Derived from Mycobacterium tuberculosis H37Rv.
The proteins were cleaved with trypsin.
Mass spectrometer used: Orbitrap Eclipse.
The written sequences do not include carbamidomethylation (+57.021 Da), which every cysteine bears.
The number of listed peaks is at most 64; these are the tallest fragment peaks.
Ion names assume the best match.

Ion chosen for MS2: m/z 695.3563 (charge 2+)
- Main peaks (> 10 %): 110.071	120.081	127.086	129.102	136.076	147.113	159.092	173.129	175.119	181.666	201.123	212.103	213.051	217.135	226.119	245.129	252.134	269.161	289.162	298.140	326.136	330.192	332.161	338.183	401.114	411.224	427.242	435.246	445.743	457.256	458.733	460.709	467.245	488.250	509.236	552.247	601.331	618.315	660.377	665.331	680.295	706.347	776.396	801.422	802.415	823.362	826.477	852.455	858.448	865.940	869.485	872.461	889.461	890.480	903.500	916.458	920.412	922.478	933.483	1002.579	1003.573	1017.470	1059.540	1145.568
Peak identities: {"y1 +R": 175.12, "y9": 801.42, "y10 +A": 872.46, "y12 +SW": 1145.57, "b2 +PF": 245.13, "b3 +S": 332.16, "a2": 217.14, "imm. F": 120.08, "imm. W": 159.09}
Proposed peptide: PFSWAGGGISGPTR
Match probability: 60%
Precursor neutral mass: 1388.698 Da